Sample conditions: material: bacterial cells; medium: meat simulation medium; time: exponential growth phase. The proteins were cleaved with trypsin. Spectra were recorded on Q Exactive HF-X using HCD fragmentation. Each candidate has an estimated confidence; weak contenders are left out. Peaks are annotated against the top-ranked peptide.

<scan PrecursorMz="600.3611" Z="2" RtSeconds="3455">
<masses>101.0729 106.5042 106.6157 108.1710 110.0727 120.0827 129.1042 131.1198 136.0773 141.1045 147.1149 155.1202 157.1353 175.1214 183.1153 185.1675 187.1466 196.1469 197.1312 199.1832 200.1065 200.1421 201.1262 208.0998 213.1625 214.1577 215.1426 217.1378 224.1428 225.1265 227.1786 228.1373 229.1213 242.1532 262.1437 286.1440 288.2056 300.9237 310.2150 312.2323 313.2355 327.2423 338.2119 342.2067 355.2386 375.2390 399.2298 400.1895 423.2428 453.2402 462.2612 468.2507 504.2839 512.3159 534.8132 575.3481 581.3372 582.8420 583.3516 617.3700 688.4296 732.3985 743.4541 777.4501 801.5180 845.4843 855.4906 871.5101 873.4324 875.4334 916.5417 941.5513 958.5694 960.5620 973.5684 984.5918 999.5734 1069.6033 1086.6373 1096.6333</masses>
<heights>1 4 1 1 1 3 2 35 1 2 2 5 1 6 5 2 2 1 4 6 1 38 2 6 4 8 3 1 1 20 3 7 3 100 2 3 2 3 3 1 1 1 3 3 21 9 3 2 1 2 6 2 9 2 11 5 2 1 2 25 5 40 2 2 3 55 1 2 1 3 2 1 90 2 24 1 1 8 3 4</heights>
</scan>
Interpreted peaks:
| m/z | ion |
|---|---|
| 175.1214 | y1 +R |
| 288.2056 | y2 +L |
| 375.2390 | y3 +S |
| 504.2839 | y4 +E |
| 617.3700 | y5 +L |
| 732.3985 | y6 +D |
| 845.4843 | y7 +I |
| 423.2428 | y7^2 |
| 958.5694 | y8 +I |
| 1086.6373 | y9 +Q |
| 242.1532 | b2 +LQ |
| 355.2386 | b3 +I |
| 583.3516 | b5 +ID |
| 941.5513 | y8-NH3 |
| 1069.6033 | y9-NH3 |
| 534.8132 | y9-H2O^2 |
| 224.1428 | b2-H2O |
| 225.1265 | b2-NH3 |
| 338.2119 | b3-NH3 |
| 214.1577 | a2 |
| 327.2423 | a3 |
| 183.1153 | internal SL-H2O |
| 199.1832 | internal II-CO |
| 201.1262 | internal SL |
| 227.1786 | internal II |
| 229.1213 | internal ID |
| 342.2067 | internal IID |
| 101.0729 | immonium Q |
Assignment: LQIIDLESLR (leaning, 65%); LQLIDLESLR (doubtful, 30%)
Leucine and isoleucine cannot be told apart here.
Probably co-isolated: NIGDIIISIDK, charge 2, m/z 600.85; its peaks: y1 147.1149, b2 228.1373, y2 262.1437, b4 400.1895, y4 462.2612, y5 575.3481, y6 688.4296, y7 801.5180, y8 916.5417, y9 973.5684